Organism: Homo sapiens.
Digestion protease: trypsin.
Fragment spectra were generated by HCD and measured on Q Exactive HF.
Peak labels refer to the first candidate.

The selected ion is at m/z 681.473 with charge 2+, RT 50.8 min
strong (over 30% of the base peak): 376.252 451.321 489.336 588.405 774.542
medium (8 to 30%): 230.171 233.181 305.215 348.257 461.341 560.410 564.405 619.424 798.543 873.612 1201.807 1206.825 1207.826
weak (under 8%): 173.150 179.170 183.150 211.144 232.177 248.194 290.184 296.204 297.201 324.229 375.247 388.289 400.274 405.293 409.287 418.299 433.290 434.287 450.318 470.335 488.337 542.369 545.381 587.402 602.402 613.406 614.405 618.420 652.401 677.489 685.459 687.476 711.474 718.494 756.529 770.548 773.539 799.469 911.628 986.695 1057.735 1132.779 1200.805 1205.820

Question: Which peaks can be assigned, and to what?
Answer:
774.542 y4
489.336 b2
588.405 b3
376.252 b1
451.321 y1
564.405 y2
305.215 whole tag
560.410 a3
873.612 y5
348.257 a1
798.543 b5
461.341 a2
677.489 y3
211.144 int(PL)
986.695 y6
911.628 b6
183.150 int(PL-CO)
324.229 int(PLL)
756.529 y4-H2O
770.548 a5
685.459 b4

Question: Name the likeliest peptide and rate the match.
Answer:
1. [TMTpro]-ALVPLLK[TMTpro] - 99%

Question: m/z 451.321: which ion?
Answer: The ion y1 accounts for m/z 451.321: the last residue (K), charge 1+.